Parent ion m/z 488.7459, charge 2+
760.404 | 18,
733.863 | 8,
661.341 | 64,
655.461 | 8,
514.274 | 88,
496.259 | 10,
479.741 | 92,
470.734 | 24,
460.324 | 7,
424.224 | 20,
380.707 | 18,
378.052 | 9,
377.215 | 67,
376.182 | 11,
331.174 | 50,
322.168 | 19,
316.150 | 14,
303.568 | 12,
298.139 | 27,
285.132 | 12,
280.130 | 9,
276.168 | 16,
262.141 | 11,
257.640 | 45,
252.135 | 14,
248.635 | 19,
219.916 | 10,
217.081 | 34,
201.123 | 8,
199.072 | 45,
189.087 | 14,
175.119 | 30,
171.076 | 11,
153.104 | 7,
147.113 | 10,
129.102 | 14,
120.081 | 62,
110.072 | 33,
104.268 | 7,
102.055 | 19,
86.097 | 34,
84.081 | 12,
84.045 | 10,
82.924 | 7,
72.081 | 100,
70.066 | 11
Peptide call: ESVFHTTR (99%)
Mods: none; Elemental formula: C42H65N13O14; Precursor mass error: -0.2 ppm; Cleavages seen: 7 of 7; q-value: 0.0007; Neutral mass: 975.477 Da; Specificity: one end was not made by the enzyme; Stretches of unproven order: none
Explained peaks: 175.12 is y1+ | 276.17 is y2+ | 377.22 is y3+ | 514.27 is y4+ | 257.64 is y4++ | 661.34 is y5+ | 331.17 is y5++ | 760.40 is y6+ | 380.71 is y6++ | 424.22 is y7++ | 217.08 is b2+ | 316.15 is b3+ | 496.26 is y4-H2O+ | 248.64 is y4-H2O++ | 322.17 is y5-H2O++ | 199.07 is b2-H2O+ | 298.14 is b3-H2O+ | 102.06 is a1+ | 189.09 is a2+ | 479.74 is precursor-H2O++ | 285.13 is internal FH | 72.08 is imm. V | 84.05 is imm. E-H2O | 110.07 is imm. H | 120.08 is imm. F

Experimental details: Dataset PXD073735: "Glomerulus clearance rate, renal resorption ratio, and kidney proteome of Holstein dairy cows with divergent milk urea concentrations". The sample comes from Bos taurus. Conditions of this sample: strain: German Holstein; material: kidney cortex and medulla; medium: total mixed ration, 15% crude protein. Proteins were subjected to digestion with trypsin. Measured on Q Exactive HF.